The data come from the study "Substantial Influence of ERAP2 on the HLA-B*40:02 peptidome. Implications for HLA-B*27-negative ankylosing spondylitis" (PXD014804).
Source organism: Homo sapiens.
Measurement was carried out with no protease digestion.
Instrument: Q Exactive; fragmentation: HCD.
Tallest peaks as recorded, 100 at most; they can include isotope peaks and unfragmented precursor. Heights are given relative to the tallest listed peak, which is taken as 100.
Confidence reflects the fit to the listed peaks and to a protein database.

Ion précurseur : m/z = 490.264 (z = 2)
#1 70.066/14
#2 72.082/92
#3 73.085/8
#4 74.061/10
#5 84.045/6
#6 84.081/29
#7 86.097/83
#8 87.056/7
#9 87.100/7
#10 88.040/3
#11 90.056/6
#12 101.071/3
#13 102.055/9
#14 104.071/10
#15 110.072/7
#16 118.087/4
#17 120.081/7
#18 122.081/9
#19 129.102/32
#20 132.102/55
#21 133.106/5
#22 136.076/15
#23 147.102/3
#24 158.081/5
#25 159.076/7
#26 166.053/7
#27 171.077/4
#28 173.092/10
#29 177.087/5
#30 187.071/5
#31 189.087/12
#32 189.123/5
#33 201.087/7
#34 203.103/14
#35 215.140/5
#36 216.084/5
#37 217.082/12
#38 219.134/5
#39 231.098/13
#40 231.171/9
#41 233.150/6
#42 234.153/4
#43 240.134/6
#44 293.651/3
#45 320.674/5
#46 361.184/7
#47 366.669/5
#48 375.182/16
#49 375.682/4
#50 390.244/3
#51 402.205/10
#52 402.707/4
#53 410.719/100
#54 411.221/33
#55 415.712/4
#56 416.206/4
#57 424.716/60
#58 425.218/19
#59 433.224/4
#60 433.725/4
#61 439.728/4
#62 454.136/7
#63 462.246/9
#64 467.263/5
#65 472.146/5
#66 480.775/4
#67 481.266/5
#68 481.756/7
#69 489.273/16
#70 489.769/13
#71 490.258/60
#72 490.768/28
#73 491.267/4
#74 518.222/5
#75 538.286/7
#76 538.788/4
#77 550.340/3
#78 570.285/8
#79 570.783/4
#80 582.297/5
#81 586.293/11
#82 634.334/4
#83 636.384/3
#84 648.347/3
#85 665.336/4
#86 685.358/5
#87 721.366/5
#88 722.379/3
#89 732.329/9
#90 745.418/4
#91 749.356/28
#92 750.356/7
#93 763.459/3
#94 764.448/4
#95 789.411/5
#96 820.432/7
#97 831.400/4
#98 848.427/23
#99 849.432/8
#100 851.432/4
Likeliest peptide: KERGDYVL, confident, 99%
Formula: C43H70N12O14
Explained intensity: 46%
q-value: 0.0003
From protein: Filamin-B (FLNB, O75369)
Protein positions: 2576-2583
Precursor neutral mass: 978.513 Da
Order not fixed by the main ion series: R3-D5
What each peak is:
immonium V: 72.082
immonium V 13C: 73.085
immonium E-H2O: 84.045
immonium K-NH3: 84.081
immonium L/I: 86.097
immonium L/I 13C: 87.100
immonium D: 88.040
immonium E: 102.055
y_1+: 132.102
y_1+ 13C: 133.106
immonium Y: 136.076
y_2+: 231.171
b_2-H2O+: 240.134
b_5++: 293.651
b_6-NH3++: 366.669
b_6++: 375.182
b_6++ 13C: 375.682
b_7-H2O++: 415.712
b_7-NH3++: 416.206
b_7++: 424.716
b_7++ 13C: 425.218
b_5+: 586.293
a_6+: 721.366
y_6+: 722.379
b_6-NH3+: 732.329
b_6+: 749.356
b_6+ 13C: 750.356
a_7+: 820.432
b_7-NH3+: 831.400
b_7+: 848.427
b_7+ 13C: 849.432
y_7+: 851.432